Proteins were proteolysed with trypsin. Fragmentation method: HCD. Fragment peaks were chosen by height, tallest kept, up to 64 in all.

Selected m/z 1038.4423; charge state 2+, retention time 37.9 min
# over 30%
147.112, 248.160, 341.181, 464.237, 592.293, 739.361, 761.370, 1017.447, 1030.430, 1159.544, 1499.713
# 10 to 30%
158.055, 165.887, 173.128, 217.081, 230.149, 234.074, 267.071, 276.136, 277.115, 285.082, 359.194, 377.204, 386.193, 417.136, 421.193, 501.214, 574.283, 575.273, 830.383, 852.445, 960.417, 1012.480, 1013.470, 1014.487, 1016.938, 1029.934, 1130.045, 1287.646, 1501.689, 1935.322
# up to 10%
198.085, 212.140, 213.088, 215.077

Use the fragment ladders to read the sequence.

Given a precursor m/z of 1038.4423 and a charge of 2+, the neutral mass equals 2074.870 Da.

The y series goes from the C-terminus, and its starting value is water plus a proton (19.018):
y1 147.112: +128.094 = K
y2 248.160: +101.048 = T
y3 377.204: +129.044 = E
y4 464.237: +87.033 = S
y5 592.293: +128.056 = Q
y6 739.361: +147.068 = F
y7 852.445: +113.084 = L/I
y8 1012.480: +160.035 = C(+57.02)
y9 1159.544: +147.064 = F
y10 1287.646: +128.102 = K
y12 1499.713: +212.067 = a mass that would fit D + P
Subtract the last y ion from the whole peptide (MH+): 576.16 = a gap, not read here

b ladder as read from the N-terminus, with a proton (1.007) as the base:
b1 158.055: +157.048 = N with the terminal +43.01
b2 215.077: +57.022 = G
b4 417.136: +202.059 = a mass that would fit A + M, or D + S

Across the two ladders, b 417.136 to the complement of y 1499.713: 160.04 = C(+57.02)

That gives [Carbamyl]-NG{202.059}C[Carbamidomethyl]{212.067}KFC[Carbamidomethyl]LFQSETK; these steps do not settle the rest. L is written for L/I.

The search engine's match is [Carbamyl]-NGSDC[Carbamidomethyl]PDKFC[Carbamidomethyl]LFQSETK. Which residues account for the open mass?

Gap 202.059 -> SD (202.059)
Gap 212.067 -> PD (212.080)
Calculated mass 2074.872 Da; observed 2074.870 Da.

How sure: 99%
Interpreted peaks:
mz,ion
147.112,y1
158.055,b1
213.088,internal PD
215.077,b2
217.081,internal SE
230.149,y2-H2O
248.160,y2
276.136,internal FQ
285.082,b3-NH3
341.181,internal PDK
359.194,y3-H2O
377.204,y3
417.136,b4
421.193,internal FC[Carbamidomethyl]L
464.237,y4
501.214,internal C[Carbamidomethyl]PDK
574.283,y5-H2O
575.273,y5-NH3
592.293,y5
739.361,y6
761.370,internal PDKFC[Carbamidomethyl]L
830.383,y13(2+)
852.445,y7
1012.480,y8
1029.934,prec-NH3(2+)
1159.544,y9
1287.646,y10
1499.713,y12